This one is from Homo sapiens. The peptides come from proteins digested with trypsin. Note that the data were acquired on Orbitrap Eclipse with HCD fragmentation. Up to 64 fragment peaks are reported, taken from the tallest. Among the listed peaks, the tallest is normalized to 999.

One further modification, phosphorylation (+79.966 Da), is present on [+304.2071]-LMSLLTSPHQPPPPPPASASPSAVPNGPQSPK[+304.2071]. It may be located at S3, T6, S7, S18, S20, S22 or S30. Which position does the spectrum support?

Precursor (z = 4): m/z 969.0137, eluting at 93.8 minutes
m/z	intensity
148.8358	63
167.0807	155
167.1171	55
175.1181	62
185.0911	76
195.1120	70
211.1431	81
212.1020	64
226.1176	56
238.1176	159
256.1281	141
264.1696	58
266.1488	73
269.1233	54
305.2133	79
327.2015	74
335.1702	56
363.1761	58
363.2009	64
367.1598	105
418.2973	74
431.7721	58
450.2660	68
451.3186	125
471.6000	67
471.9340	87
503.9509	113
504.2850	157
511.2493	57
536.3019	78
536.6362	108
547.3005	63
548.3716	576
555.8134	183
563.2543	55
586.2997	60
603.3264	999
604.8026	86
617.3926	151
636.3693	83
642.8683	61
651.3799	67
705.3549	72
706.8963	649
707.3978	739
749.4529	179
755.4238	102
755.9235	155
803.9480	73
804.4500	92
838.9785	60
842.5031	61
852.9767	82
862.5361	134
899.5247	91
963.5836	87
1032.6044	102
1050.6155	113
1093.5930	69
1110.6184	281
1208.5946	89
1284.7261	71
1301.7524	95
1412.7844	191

Assigned site S30: [+304.2071]-LMSLLTSPHQPPPPPPASASPSAVPNGPQS[+79.9663]PK[+304.2071]. Looking at y8++ at 604.8026 and y8 at 1208.5946, the match is with S30, not with S22. Looking at y8++ at 604.8026 and y8 at 1208.5946, the match is with S30, not with S20. y8++ at 604.8026 and y8 at 1208.5946 can be matched with the modification on S30, but not with it on S18.

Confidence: 0.99
Assignments:
SP-H2O internal 167.08
PP-CO internal 167.12
SP internal 185.09
PP internal 195.11
PN internal 212.10
QP internal 226.12
PAS-H2O internal 238.12
PAS internal 256.13
PPA internal 266.15
PNG internal 269.12
whole tag 305.21
PHQ internal 363.18
PPPA internal 363.20
b1 418.30
y6-H3PO4++ 450.27
y1 451.32
PPASAS internal 511.25
y2 548.37
y8-H3PO4++ 555.81
y8++ 604.80
y3-H3PO4 617.39
b3 636.37
b9++ 642.87
b10++ 706.90
b10++ isotope 707.40
b4 749.45
b11++ 755.42
b11++ isotope 755.92
b12++ 803.95
b12++ isotope 804.45
y5-H3PO4 842.50
b5 862.54
y6-H3PO4 899.52
b6 963.58
b7-H2O 1032.60
b7 1050.62
y8-H3PO4 1110.62
y8 1208.59
b9 1284.73
b10 1412.78